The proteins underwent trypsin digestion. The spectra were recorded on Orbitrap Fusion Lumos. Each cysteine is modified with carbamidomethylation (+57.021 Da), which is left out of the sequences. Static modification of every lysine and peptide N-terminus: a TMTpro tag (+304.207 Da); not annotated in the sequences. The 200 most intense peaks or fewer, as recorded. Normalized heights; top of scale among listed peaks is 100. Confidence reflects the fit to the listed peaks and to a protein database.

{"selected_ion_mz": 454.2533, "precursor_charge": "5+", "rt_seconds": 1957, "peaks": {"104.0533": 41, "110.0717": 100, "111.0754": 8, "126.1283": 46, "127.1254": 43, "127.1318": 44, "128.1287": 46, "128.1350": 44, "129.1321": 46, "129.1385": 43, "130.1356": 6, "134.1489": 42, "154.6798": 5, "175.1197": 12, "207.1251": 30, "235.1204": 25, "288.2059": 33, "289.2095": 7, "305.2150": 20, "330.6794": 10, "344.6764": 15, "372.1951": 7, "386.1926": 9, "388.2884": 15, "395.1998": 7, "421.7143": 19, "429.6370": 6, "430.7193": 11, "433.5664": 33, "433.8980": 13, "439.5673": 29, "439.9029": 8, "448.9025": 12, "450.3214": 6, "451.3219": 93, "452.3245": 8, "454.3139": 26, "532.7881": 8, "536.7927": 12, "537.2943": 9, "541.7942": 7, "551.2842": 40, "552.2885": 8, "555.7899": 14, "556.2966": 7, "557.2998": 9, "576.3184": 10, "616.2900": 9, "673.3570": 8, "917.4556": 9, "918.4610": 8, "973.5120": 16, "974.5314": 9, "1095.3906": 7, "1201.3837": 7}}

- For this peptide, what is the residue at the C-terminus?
  Lysine (K).

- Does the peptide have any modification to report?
  No.

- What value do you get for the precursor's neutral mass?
  Take the m/z, subtract 1.00728, multiply what remains by 5, and you get 2266.230 Da.

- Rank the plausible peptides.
  MDHTAIHPHLLDMK (confidence 99%)

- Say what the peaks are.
  451.3219 = y1, 551.2842 = b2, 344.6764 = b3 2+, 395.1998 = b4 2+, 430.7193 = b5 2+, 973.5120 = b6, 555.7899 = b7 2+, 448.9025 = b9 3+, 386.1926 = b4-H2O 2+, 421.7143 = b5-H2O 2+, 207.1251 = int. HP-CO, 235.1204 = int. HP, 576.3184 = int. PHLLD, 104.0533 = imm. M, 110.0717 = imm. H, 305.2150 = intact tag, 126.1283 = tag reporter, 127.1254 = tag reporter, 127.1318 = tag reporter, 128.1287 = tag reporter, 128.1350 = tag reporter, 129.1321 = tag reporter, 129.1385 = tag reporter, 130.1356 = tag reporter, 134.1489 = tag reporter, 111.0754 = imm. H iso1, 452.3245 = y1 iso1, 552.2885 = b2 iso1, 556.2966 = b7 2+ iso1

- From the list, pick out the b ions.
  b2, b3, b4, b5, b6, b7 and b9.

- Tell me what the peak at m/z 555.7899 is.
  The ion b7 2+ accounts for m/z 555.7899: the first 7 residues (MDHTAIH), charge 2+.

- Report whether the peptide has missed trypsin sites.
  No missed sites.